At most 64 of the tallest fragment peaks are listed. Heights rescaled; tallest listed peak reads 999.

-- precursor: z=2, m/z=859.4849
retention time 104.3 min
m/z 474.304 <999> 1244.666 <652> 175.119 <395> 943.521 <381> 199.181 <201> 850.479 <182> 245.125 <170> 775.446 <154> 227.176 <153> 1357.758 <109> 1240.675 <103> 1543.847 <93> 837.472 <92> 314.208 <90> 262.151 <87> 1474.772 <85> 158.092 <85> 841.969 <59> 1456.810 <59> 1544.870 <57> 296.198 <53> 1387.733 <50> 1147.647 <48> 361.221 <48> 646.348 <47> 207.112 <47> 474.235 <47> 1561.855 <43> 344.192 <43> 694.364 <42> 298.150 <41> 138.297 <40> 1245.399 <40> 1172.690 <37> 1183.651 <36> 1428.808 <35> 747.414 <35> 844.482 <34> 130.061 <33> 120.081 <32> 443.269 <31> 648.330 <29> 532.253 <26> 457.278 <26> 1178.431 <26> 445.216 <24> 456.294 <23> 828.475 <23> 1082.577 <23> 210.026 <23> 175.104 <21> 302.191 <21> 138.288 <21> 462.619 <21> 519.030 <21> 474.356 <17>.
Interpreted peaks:
- 175.119: y1
- 262.151: y2
- 361.221: y3
- 474.304: y4
- 646.348: y6
- 943.521: y9
- 227.176: b2
- 314.208: b3
- 775.446: b7
- 1244.666: b12
- 1357.758: b13
- 1456.810: b14
- 1543.847: b15
- 158.092: y1-NH3
- 245.125: y2-NH3
- 344.192: y3-NH3
- 456.294: y4-H2O
- 457.278: y4-NH3
- 1183.651: y11-NH3
- 1240.675: y12-NH3
- 1387.733: y13-NH3
- 694.364: y13-NH3++
- 1474.772: y14-NH3
- 296.198: b3-H2O
- 443.269: b4-H2O
- 199.181: a2
- 850.479: precursor-H2O++
- 120.081: F immonium
Best hit: LLSFGTRPVTGDLVSR (confidence 99%)
Mods: none
Formula: C76H128N22O23
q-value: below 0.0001
Protein: TRUD domain-containing protein (LtaPh_1112700, A0A640KAZ6)
Location: 410-425
Species: Leishmania tarentolae
Observed mass: 1716.955 Da

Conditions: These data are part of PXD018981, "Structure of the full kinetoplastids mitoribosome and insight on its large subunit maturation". Species in the dataset: Leishmania tarentolae and Trypanosoma cruzi cruzi. Proteins were cut into peptides with trypsin. Recorded with HCD fragmentation (instrument: Q Exactive).